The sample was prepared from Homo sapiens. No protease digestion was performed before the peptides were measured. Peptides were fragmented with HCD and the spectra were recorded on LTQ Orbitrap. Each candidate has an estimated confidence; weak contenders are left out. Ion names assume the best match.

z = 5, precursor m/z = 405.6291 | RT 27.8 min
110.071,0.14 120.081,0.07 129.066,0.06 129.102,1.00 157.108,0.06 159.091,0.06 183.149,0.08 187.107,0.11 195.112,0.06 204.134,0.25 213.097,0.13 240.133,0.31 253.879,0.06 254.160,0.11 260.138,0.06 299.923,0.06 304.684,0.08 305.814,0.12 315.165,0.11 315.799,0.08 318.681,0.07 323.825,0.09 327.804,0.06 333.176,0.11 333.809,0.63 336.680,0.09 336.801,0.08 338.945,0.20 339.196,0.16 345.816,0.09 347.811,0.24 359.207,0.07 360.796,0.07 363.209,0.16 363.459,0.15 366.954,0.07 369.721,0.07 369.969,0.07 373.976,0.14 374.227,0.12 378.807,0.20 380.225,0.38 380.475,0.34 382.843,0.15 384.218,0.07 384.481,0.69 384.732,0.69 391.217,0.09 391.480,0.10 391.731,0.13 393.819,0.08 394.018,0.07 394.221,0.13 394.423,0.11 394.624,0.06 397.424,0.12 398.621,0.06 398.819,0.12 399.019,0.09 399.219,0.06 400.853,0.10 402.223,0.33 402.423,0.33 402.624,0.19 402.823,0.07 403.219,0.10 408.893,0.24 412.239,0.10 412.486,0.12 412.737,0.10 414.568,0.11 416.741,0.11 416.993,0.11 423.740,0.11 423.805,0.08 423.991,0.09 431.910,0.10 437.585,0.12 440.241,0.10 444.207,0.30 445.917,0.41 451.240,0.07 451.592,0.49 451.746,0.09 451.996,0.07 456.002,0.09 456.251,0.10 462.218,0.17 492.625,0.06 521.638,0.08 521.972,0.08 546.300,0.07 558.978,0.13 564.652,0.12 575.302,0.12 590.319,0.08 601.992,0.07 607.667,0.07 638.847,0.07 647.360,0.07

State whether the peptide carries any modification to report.
None.

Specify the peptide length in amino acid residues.
Residues: 16.

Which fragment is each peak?
b10+++: 451.592
precursor-NH3^5 M+1: 402.423
precursor-NH3^5: 402.223
y4-H2O: 444.207
y2: 204.134
b9+++: 408.893
precursor-NH3^5 M+2: 402.624
y4: 462.218
y5: 575.302
b13+++: 564.652
y3: 333.176
b2: 254.160
y3-H2O: 315.165
y2-NH3: 187.107
y6++: 336.680
b12+++ M+1: 521.972
b12+++: 521.638
b5++: 318.681
imm F: 120.081
precursor-NH3^5 M+3: 402.823
b14+++: 607.667

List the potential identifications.
RPPRERRFEKPLEEKG, probability 99%